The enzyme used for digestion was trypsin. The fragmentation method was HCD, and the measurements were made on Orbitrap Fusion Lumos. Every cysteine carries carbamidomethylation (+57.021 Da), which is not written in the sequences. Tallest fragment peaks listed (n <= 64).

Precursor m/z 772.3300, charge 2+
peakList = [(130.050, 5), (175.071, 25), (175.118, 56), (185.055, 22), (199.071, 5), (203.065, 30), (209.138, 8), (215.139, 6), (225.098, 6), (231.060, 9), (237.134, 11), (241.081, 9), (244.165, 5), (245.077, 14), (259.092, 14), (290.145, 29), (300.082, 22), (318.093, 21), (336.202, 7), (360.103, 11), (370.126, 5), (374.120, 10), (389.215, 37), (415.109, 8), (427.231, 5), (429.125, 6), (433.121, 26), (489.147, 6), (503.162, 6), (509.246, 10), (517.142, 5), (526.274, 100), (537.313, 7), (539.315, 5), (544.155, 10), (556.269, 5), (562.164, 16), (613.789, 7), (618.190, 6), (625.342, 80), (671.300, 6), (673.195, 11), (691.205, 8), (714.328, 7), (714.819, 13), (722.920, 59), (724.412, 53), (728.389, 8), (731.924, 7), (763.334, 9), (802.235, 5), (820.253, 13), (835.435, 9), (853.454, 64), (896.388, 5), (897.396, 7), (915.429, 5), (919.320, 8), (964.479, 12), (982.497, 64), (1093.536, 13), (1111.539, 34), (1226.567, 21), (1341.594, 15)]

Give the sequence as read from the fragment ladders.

The uncharged mass of the precursor at m/z 772.3300 (2+) is 1542.645 Da.

y series, C-terminal end first, starting from the mass of water plus a proton (19.018):
y1 175.118: +156.100 = R
y2 290.145: +115.027 = D
y3 389.215: +99.070 = V
y4 526.274: +137.059 = H
y5 625.342: +99.068 = V
y6 724.412: +99.070 = V
y7 853.454: +129.042 = E
y8 982.497: +129.043 = E
y9 1111.539: +129.042 = E
y10 1226.567: +115.028 = D
y11 1341.594: +115.027 = D
Subtracting the last y ion from MH+: 202.06 = possibly A + M, or D + S (order not shown)

b series, read from the N-terminus, starting from a proton (1.007):
b2 203.065: +202.058 = possibly A + M, or D + S (order not shown)
b3 318.093: +115.028 = D
b4 433.121: +115.028 = D
b5 562.164: +129.043 = E
b6 691.205: +129.041 = E
b7 820.253: +129.048 = E
b8 919.320: +99.067 = V

What the steps support is [202.058]DDEEEVVHVDR; they leave the rest open.

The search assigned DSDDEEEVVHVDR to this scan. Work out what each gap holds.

The gap of 202.058 is DS, calculated 202.059.
The whole peptide comes to 1542.643 Da, against 1542.645 measured.

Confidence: 99%
Fragment matches:
y_4: 526.274
y_5: 625.342
y_8: 982.497
y_7: 853.454
y_1: 175.118
y_6: 724.412
y_3: 389.215
y_9: 1111.539
b_2: 203.065
y_2: 290.145
b_4: 433.121
a_2: 175.071
b_3-H2O: 300.082
b_2-H2O: 185.055
y_10: 1226.567
b_3: 318.093
b_5: 562.164
y_11: 1341.594
DE internal: 245.077
EE internal: 259.092
b_7: 820.253
y_9-H2O: 1093.536
y_12++: 714.819
y_8-H2O: 964.479
DDE internal: 360.103
VH internal: 237.134
b_6-H2O: 673.195
DEE internal: 374.120
b_5-H2O: 544.155
y_4-NH3: 509.246
y_7-H2O: 835.435
EE-H2O internal: 241.081
DD internal: 231.060
b_4-H2O: 415.109
b_8: 919.320
b_6: 691.205
VH-CO internal: 209.138
VVH internal: 336.202
y_10++: 613.789
DEEE internal: 503.162
y_11++: 671.300
DDEE internal: 489.147
b_7-H2O: 802.235
y_7++: 427.231
y_9++: 556.269